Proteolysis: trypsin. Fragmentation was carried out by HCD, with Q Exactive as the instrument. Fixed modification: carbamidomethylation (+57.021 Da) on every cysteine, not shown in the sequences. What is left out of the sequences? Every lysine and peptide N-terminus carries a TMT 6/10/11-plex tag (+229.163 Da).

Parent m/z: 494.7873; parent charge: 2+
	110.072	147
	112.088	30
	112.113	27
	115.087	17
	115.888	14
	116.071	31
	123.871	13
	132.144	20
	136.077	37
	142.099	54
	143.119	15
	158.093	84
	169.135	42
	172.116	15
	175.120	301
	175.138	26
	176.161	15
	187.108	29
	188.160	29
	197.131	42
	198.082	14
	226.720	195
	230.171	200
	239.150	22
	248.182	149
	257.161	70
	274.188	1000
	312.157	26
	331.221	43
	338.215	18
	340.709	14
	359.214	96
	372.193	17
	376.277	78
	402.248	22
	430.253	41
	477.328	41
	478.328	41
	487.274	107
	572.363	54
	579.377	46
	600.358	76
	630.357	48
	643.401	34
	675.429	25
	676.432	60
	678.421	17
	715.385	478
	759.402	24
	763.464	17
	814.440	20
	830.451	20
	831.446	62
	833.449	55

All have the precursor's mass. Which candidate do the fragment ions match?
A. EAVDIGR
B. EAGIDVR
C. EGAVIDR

EAGIDVR, candidate B. b and y ions matched in the spectrum: 5 for A, 8 for B and 5 for C.

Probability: 99%
Peak labels: 175.120: y1, 274.188: y2, 630.357: y6, 359.214: b1, 430.253: b2, 487.274: b3, 600.358: b4, 715.385: b5, 158.093: y1-NH3, 257.161: y2-NH3, 372.193: y3-NH3, 331.221: a1, 572.363: a4, 112.088: Imm-R-NH3, 230.171: cleaved tag